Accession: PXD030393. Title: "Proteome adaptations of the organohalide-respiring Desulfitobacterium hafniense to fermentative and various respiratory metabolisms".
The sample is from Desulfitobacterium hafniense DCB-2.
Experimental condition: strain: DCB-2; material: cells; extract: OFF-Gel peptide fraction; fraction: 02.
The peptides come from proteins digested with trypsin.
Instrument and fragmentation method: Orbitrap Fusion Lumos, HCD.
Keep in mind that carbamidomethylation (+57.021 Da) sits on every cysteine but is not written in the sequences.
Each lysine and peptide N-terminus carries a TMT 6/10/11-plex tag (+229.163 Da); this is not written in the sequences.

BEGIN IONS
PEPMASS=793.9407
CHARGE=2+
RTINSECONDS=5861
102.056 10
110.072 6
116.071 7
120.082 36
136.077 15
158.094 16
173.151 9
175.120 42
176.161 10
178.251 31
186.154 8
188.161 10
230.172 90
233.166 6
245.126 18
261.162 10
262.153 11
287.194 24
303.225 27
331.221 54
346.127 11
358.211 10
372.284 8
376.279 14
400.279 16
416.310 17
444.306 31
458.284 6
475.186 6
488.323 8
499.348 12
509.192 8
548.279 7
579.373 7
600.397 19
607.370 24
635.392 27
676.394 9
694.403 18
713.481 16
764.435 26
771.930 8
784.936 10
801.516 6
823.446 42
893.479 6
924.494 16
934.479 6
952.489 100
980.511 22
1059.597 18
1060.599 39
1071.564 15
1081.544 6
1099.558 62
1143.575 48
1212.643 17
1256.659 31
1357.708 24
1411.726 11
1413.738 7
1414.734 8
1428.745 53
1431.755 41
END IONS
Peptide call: TIYSEEFLLSR, 0.99
Modified residues: only the fixed ones | Elemental formula: C70[13C]4H116N15[15N]O22 | Explained intensity: 68% | Bond coverage: 10 of 10 | Protein: AAA ATPase (Dhaf_0558, B8FUX9) | Organism: Desulfitobacterium hafniense | Neutral mass: 1585.867 Da | Residues whose order the peaks leave open: none
Annotated peaks:
102.06 → immonium E
120.08 → immonium F
136.08 → immonium Y
158.09 → y1-NH3
175.12 → y1
230.17 → whole tag
233.17 → internal FL-CO
245.13 → y2-NH3
261.16 → internal FL
262.15 → y2
303.23 → a1
331.22 → b1
346.13 → internal SEE
358.21 → y3-NH3
416.31 → a2
444.31 → b2
488.32 → y4
509.19 → internal YSEE
579.37 → a3
607.37 → b3
635.39 → y5
676.39 → b4-H2O
694.40 → b4
764.44 → y6
784.94 → prec-H2O 2+
823.45 → b5
893.48 → y7
924.49 → a6
934.48 → b6-H2O
952.49 → b6
980.51 → y8
1071.56 → a7
1081.54 → b7-H2O
1099.56 → b7
1143.58 → y9
1212.64 → b8
1256.66 → y10